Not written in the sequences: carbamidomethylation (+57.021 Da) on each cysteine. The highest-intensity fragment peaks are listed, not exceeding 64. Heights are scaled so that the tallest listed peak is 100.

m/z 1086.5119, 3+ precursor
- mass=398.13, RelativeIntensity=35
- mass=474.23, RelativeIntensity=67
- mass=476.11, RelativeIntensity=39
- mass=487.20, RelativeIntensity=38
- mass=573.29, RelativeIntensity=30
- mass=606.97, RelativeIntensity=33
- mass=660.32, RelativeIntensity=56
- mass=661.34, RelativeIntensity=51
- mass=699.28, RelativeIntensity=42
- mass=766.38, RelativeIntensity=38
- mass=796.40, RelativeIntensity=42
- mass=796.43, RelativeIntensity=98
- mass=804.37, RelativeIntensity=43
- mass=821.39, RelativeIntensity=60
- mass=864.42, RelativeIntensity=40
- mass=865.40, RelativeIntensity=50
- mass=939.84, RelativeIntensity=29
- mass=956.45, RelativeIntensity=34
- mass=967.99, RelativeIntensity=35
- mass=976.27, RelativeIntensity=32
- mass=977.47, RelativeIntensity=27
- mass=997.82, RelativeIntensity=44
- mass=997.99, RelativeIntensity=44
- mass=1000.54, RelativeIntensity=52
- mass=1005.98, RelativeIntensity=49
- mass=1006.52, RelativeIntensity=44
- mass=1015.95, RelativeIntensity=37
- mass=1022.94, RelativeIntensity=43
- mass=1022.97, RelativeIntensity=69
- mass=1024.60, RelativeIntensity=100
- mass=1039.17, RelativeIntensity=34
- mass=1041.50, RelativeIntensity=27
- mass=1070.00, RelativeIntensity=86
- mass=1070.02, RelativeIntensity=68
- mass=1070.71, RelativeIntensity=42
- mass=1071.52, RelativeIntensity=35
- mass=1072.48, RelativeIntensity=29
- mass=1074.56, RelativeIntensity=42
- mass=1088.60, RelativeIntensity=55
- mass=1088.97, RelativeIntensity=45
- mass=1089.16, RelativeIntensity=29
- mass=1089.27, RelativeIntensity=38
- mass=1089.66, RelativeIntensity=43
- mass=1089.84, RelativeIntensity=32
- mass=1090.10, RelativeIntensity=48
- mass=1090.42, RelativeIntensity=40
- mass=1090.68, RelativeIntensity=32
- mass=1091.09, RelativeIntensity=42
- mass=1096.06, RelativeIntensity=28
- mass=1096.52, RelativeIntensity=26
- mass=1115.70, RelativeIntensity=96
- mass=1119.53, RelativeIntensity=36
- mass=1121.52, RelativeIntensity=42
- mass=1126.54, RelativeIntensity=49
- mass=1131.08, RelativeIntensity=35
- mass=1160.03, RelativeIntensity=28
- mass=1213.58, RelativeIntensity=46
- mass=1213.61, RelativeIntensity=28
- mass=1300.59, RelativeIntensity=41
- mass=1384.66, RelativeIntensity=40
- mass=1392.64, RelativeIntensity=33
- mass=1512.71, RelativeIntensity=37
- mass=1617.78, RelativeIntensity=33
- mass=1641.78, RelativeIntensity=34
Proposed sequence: RPSVQIDSGSSVPSDQSPSVQIDSGSSVPSDR (fairly high)
Molecular formula: C132H217N41O55
Monoisotopic mass: 3256.5444 Da
Error: -9.4 ppm
Measured neutral mass: 3256.514 Da
Ion assignments:
  474.23 y4
  660.32 y6
  1119.53 y11
  1617.78 y16
  1022.97 y20^2+
  796.43 b7
  1213.61 b12
  1512.71 b15
  864.42 b17^2+
  956.45 b19^2+
  1005.98 b20^2+
  1070.02 b21^2+
  1126.54 b22^2+
  1392.64 b28^2+
  1096.52 b11-18

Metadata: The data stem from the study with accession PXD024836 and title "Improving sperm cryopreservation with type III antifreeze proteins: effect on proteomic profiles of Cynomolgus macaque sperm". Proteins were cut into peptides with trypsin. Analysis was carried out on timsTOF Pro.